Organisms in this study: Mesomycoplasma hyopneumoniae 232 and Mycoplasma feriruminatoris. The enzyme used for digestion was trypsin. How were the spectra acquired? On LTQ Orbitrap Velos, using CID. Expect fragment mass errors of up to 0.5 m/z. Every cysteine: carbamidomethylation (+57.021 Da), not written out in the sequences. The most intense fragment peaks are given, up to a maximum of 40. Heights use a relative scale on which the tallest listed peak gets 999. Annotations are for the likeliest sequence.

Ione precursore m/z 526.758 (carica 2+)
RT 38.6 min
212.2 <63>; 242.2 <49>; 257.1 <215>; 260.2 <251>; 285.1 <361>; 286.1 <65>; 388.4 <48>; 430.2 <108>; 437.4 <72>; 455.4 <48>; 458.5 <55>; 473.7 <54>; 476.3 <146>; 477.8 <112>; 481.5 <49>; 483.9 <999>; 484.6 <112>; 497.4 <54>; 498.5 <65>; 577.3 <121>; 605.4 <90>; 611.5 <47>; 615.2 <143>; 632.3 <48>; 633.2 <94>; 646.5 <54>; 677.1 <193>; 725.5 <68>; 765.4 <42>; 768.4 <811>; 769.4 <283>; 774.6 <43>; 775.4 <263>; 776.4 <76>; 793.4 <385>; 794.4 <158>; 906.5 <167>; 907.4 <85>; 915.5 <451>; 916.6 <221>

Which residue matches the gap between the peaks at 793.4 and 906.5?
A difference of 113.1 is observed; it matches leucine or isoleucine (L/I), residue mass 113.1.

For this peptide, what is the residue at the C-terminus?
Lysine, written K.

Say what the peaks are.
y2-18 242.2, a2 257.1, y2 260.2, b2 285.1, b3-18 430.2, y4 476.3, b4 577.3, y5 605.4, a6 765.4, y6 768.4, y6 iso1 769.4, b6-18 775.4, b6-18 iso1 776.4, b6 793.4, b6 iso1 794.4, b7 906.5, b7 iso1 907.4, y7 915.5, y7 iso1 916.6

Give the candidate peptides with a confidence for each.
HFYESELK
ID confidence: high, 99%
Could also be: -

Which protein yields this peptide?
ABC transporter ATP binding protein (mhp611, Q5ZZU6, Mesomycoplasma hyopneumoniae), residues 756 to 763.

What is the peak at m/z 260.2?
m/z 260.2 corresponds to y2, i.e. the last 2 residues (LK), charge 1+.